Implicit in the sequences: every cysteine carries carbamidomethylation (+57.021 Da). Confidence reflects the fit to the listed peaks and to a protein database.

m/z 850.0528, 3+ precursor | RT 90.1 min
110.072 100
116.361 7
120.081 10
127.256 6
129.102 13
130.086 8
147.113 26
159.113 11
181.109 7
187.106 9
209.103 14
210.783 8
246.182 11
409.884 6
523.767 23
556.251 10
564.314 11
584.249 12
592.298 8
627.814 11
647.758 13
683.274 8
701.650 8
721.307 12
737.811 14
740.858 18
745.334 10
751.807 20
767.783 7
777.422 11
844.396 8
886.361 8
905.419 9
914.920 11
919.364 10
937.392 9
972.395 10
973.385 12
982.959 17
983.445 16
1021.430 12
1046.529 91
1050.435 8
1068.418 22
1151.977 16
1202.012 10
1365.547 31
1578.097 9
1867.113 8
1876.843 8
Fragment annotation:
Imm-H: 110.072
y10: 1046.529
b12: 1365.547
y1: 147.113
y10++: 523.767
b9: 1068.418
b13++: 751.807
y14++: 740.858
y18++: 982.959
b21++: 1151.977
internal AH: 209.103
b11++: 647.758
y1-H2O: 129.102
b19++: 1021.430
b6: 721.307
b5: 584.249
y7: 777.422
y5: 564.314
y2: 246.182
y12++: 627.814
a2: 159.113
b8-H2O: 919.364
Imm-F: 120.081
a5: 556.251
y17-H2O++: 905.419
b2: 187.106
b8: 937.392
b16++: 886.361
b12++: 683.274
y1-NH3: 130.086
y11++: 592.298
internal AH-CO: 181.109
Candidate: SVEMHHESMPEAHPGDNVGFNVK, confident, 99%
Calculated monoisotopic mass: 2547.1271 Da; Share of listed intensity explained: 78%; Bonds covered: 13 of 22; Observed mass: 2547.137 Da; Order taken from the database: S1-V2, E3-H5, E7-S8, P10-E11, P14-D16, N17-V18, F20-N21

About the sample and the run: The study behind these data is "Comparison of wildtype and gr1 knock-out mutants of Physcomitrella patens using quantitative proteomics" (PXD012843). The sample under study is from Physcomitrium patens. Sample details: material: protonema; treatment: high light; time: 1 h; mixed genotypes: wild type background (plastid roGFP2 sensor line) and gr1 knockout. Proteolytic enzyme: trypsin. MS/MS on Q Exactive, fragmentation by HCD.